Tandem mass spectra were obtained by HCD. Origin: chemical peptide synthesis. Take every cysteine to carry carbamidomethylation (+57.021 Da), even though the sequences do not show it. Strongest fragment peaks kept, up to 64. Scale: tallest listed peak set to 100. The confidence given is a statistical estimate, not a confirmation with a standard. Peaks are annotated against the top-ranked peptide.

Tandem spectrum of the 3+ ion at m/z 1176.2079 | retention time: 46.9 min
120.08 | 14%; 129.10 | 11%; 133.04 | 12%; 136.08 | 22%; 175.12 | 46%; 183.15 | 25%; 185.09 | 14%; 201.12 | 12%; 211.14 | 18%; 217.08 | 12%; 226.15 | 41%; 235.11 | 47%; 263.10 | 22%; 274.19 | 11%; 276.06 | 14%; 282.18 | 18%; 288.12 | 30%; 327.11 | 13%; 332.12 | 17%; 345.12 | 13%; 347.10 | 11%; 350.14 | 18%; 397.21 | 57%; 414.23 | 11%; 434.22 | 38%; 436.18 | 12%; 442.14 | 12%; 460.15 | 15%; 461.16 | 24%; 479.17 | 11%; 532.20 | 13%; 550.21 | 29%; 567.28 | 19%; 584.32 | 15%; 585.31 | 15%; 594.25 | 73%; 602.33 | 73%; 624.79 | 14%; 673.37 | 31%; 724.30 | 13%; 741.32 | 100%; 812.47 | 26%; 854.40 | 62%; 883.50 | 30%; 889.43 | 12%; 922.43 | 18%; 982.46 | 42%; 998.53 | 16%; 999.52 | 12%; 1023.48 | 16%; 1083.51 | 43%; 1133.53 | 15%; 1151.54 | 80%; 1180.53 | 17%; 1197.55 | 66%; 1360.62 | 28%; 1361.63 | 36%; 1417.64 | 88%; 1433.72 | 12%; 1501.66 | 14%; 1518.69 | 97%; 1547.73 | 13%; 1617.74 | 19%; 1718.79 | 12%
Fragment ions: y1 +R (175.12), y2 +V (274.19), y3 +C (434.22), y4 +C (594.25), y5 +F (741.32), y6 +L (854.40), y7 +Q (982.46), y8 +T (1083.51), y9 +N (1197.55), y10 +Y (1360.62), y11 +G (1417.64), y12 +T (1518.69), y13 +V (1617.74), y14 +T (1718.79), b2 +DF (263.10), b3 +S (350.14), b4 +E (479.17), b5 +A (550.21), b8 +PKF (922.43), b9 +T (1023.48), b10 +Q (1151.54), b11²⁺ +P (624.79), b14 +LAD (1547.73), y5-NH3 (724.30), y9-NH3 (1180.53), y12-NH3 (1501.66), b3-H2O (332.12), b4-H2O (461.16), b5-H2O (532.20), b10-H2O (1133.53), a2 (235.11), int. PL-CO (183.15), int. TV (201.12), int. PL (211.14), int. SE (217.08), int. PK (226.15), int. DC (276.06), int. PLA (282.18), int. SEA (288.12), int. ADC (347.10), int. PLAD (397.21), int. TGYN (436.18), int. PKFTQ (602.33), immonium F (120.08), immonium C(cam) (133.04), immonium Y (136.08), y10 isotope (1361.63)
Sequence: DFSEAPKFTQPLADCTTVTGYNTQLFCCVR
ID confidence: almost certain, 99%
PTMs: only the fixed ones
Elemental formula: C153H232N40O50S3
Monoisotopic mass: 3525.6003 Da
Precursor error: +0.4 ppm
Backbone bonds with an ion: 23 of 29